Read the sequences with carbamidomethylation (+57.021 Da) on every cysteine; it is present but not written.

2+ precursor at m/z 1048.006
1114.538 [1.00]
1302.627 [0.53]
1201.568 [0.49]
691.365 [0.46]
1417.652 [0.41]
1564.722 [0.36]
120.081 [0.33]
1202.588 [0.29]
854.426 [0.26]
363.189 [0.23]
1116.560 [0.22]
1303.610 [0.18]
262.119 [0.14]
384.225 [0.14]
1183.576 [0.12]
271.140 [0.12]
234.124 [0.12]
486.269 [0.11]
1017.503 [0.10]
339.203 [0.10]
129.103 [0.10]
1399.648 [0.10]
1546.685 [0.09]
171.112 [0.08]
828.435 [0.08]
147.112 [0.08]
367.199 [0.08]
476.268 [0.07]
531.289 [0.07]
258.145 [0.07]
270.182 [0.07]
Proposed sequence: LGVNFFDTSPYYGGTLSEK
Probability correct: 99%
Elemental formula: C97H139N21O31 | Theoretical neutral mass: 2093.9946 Da | Protein's organism: Solanum lycopersicum | Neutral mass: 2093.997 Da | Order not fixed by the main ion series: L1-G2, G13-T15, S17-E18
Matched peaks: 120.081 = F immonium; 129.103 = y1-18; 147.112 = y1; 171.112 = b2; 234.124 = internal NF-28; 258.145 = y2-18; 262.119 = internal NF; 270.182 = b3; 271.140 = internal GVN; 363.189 = y3; 367.199 = b4-17; 384.225 = b4; 476.268 = y4; 531.289 = b5; 691.365 = y7; 854.426 = y8; 1017.503 = y9; 1114.538 = y10; 1183.576 = y11-18; 1201.568 = y11; 1302.627 = y12; 1399.648 = y13-18; 1417.652 = y13; 1546.685 = y14-18; 1564.722 = y14

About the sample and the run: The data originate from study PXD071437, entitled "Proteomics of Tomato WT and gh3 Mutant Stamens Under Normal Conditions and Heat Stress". Organism: Solanum lycopersicum. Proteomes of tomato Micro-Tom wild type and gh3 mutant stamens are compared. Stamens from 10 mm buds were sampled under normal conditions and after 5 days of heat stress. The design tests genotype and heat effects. Stamens ground, lysed in SDT buffer, FASP tryptic digestion, nano-UPLC coupled to Q Exactive Plus orbitrap mass spectrometer. Recorded for this sample: strain: Micro-Tom; material: stamens from 10 mm floral buds. Protease for the digest: trypsin.